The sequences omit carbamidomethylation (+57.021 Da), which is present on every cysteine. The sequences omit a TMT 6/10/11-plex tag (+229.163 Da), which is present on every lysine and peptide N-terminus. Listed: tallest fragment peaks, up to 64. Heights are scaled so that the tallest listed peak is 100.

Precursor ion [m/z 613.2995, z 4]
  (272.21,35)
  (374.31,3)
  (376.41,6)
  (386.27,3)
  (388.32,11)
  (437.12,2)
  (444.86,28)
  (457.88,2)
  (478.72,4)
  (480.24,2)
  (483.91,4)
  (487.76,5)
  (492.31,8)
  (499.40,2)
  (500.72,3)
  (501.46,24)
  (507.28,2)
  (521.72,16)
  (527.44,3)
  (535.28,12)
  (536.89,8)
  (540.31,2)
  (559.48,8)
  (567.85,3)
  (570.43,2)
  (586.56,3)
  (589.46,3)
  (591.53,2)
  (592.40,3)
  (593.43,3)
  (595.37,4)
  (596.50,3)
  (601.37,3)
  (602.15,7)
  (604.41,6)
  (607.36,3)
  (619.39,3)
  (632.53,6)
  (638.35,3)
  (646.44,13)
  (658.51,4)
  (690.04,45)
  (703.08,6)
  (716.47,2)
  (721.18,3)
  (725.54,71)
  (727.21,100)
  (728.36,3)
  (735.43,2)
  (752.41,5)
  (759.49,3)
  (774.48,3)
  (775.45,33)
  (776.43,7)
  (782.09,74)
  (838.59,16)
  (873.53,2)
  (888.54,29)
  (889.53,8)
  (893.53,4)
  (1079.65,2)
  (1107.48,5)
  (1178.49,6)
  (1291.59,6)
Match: DFPWILADEQDVHMHDPR 0.99
Mods: only the fixed ones; Formula: C107[13C]4H161N28[15N]O32S; Calculated mass: 2449.1688 Da; Precursor error: +0.1 ppm; Protein's organism: Homo sapiens; Neutral mass: 2449.169 Da
Peak assignments: 272.21 is y2 | 388.32 is b4^2+ | 444.86 is b5^2+ | 492.31 is b2 | 501.46 is b6^2+ | 507.28 is y4-NH3 | 521.72 is y13^3+ | 567.85 is y9^2+ | 589.46 is b3 | 632.53 is y10^2+ | 638.35 is y5-NH3 | 690.04 is y11^2+ | 725.54 is y12^2+ | 727.21 is b16^3+ | 774.48 is y6-H2O | 775.45 is b4 | 776.43 is b4 13C | 782.09 is y13^2+ | 838.59 is y14^2+ | 888.54 is b5 | 889.53 is b5 13C

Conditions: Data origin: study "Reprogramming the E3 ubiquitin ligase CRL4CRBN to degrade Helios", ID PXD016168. Sample source (organism): Homo sapiens. For digestion, trypsin was used. Setup: Orbitrap Fusion Lumos, CID. Fragment m/z values are accurate only to about 0.5.